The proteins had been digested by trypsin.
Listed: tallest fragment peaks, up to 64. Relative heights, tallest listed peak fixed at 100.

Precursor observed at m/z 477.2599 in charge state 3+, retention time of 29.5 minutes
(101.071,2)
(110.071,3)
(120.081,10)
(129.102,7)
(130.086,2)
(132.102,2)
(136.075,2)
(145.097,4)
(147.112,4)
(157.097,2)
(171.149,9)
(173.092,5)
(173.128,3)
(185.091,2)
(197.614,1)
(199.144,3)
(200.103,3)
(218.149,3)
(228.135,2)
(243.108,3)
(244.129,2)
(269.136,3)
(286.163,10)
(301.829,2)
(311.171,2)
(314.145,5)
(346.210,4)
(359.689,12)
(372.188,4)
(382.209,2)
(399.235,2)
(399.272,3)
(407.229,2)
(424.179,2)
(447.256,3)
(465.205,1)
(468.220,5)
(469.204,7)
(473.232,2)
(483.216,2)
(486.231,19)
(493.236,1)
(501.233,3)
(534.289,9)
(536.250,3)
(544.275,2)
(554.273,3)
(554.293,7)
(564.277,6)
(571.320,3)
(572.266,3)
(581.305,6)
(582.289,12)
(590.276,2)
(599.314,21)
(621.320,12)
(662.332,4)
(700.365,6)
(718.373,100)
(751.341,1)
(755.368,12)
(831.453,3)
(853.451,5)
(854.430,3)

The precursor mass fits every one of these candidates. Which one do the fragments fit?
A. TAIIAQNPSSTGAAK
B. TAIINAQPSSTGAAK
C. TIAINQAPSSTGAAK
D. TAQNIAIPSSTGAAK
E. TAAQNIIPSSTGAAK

Pick E, TAAQNIIPSSTGAAK. Matches (b and y ions) = 10 for A, 10 for B, 9 for C, 12 for D and 15 for E.

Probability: 99%
Annotated peaks: 101.07 -> immonium Q, 129.10 -> y1-18, 130.09 -> y1-17, 145.10 -> y3^2, 147.11 -> y1, 157.10 -> internal PS-28, 173.09 -> b2, 185.09 -> internal PS, 200.10 -> internal AQ, 218.15 -> y2, 228.14 -> internal NI, 243.11 -> internal QN, 244.13 -> b3, 314.15 -> internal AQN, 346.21 -> y4, 359.69 -> y8^2, 372.19 -> b4, 407.23 -> y9-18^2, 447.26 -> y5, 468.22 -> b5-18, 469.20 -> b5-17, 486.23 -> b5, 501.23 -> internal PSSTGA, 534.29 -> y6, 571.32 -> a6, 581.31 -> b6-18, 582.29 -> b6-17, 599.31 -> b6, 621.32 -> y7, 700.37 -> y8-18, 718.37 -> y8, 831.45 -> y9